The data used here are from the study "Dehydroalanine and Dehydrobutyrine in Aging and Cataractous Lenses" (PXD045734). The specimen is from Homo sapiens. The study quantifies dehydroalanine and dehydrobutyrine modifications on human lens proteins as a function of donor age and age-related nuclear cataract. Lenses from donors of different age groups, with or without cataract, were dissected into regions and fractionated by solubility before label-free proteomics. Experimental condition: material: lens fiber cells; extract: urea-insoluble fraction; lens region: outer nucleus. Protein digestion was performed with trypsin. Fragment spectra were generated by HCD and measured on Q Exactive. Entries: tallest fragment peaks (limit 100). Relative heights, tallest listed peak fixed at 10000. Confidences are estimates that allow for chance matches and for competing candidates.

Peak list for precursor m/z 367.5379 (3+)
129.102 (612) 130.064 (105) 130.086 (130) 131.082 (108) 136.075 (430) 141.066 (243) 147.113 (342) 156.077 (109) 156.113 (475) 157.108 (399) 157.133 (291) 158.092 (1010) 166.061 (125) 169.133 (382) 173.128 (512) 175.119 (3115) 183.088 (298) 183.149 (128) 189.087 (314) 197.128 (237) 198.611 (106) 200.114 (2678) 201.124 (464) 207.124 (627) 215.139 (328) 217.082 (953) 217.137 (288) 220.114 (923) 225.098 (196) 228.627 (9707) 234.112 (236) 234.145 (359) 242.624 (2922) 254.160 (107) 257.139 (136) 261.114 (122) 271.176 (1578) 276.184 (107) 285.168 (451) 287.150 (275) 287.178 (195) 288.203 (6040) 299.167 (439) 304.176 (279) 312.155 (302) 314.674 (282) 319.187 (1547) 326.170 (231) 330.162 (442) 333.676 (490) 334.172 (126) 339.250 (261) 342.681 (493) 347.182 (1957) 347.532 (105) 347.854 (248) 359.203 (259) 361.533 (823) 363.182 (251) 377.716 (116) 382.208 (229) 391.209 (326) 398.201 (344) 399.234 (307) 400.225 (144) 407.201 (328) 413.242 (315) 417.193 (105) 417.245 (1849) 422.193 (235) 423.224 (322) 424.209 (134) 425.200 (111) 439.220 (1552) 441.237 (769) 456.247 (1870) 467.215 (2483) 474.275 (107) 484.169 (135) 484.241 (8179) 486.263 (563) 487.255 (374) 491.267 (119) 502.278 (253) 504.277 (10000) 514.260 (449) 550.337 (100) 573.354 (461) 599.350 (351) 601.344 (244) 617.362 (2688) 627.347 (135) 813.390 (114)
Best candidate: GTPDITVEIR
Chance of being right: 75%
Precursor neutral mass: 1099.592 Da
Peak assignments:
b5 484.241
y2 288.203
y1 175.119
y5 617.362
a5 456.247
y3 417.245
y2-NH3 271.176
y1-NH3 158.092
prec-H2O^3+ 361.533
y1-H2O 157.108
y5-H2O 599.350
y3-H2O 399.234
b2-H2O 141.066
internal PDI 326.170
a2 131.082